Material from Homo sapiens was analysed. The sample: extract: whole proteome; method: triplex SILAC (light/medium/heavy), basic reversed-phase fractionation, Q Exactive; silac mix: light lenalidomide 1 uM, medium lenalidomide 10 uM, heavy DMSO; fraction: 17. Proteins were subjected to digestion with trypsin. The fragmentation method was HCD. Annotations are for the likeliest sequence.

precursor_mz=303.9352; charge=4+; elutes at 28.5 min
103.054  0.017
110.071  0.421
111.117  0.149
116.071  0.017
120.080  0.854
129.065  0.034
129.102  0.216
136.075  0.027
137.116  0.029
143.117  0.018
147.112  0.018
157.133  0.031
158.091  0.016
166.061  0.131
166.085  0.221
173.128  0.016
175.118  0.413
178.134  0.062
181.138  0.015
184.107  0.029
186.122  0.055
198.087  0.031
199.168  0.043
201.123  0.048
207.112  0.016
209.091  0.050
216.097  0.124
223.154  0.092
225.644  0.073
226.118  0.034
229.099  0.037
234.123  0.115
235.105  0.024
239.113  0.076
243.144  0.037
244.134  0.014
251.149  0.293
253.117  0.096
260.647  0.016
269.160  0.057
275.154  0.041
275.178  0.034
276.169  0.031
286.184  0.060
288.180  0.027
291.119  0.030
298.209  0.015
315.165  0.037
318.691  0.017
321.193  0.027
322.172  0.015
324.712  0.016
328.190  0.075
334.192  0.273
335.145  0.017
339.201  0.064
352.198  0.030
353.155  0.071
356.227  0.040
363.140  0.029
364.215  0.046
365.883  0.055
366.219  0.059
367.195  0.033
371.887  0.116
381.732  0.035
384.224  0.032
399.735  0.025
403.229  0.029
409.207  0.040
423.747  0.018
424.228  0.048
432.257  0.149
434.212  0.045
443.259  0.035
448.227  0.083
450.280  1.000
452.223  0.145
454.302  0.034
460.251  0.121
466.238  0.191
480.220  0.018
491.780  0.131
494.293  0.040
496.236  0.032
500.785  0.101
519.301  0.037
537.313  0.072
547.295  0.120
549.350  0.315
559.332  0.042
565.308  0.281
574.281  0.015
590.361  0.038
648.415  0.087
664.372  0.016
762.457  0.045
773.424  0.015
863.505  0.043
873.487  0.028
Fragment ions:
y1 +R: 175.12
y3 +FK: 450.28
y3 2+: 225.64
y4 +V: 549.35
y4 2+: 275.18
y5 +V: 648.42
y5 2+: 324.71
y6 +N: 762.46
y6 2+: 381.73
y7 +T: 863.51
y7 2+: 432.26
y8 2+ +H: 500.79
y8 3+: 334.19
y9 3+ +L: 371.89
b5: 565.31
b6 +V: 664.37
y1-NH3: 158.09
y2-NH3: 286.18
y7-NH3 2+: 423.75
y8-H2O 2+: 491.78
b5-H2O: 547.30
a5: 537.31
int(TN-H2O): 198.09
int(TN): 216.10
int(LH-CO): 223.15
int(HT): 239.11
int(LH): 251.15
int(FK): 276.17
int(TNV): 315.17
int(HTN-H2O): 335.15
int(LHT): 352.20
int(HTN): 353.16
int(HTNV): 452.22
int(NVVF): 460.25
int(LHTN): 466.24
immonium H: 110.07
immonium F: 120.08
Hits: {"VLHTNVVFKR": 0.99}
Mods: none | Elemental formula: C56H93N17O13 | Calculated monoisotopic mass: 1211.7139 Da | Explained intensity: 67% | Source protein: Neurogenic locus notch homolog protein 1 (NOTCH1, P46531) | Residues: 1599-1608 | Organism: Homo sapiens | Measured neutral mass: 1211.712 Da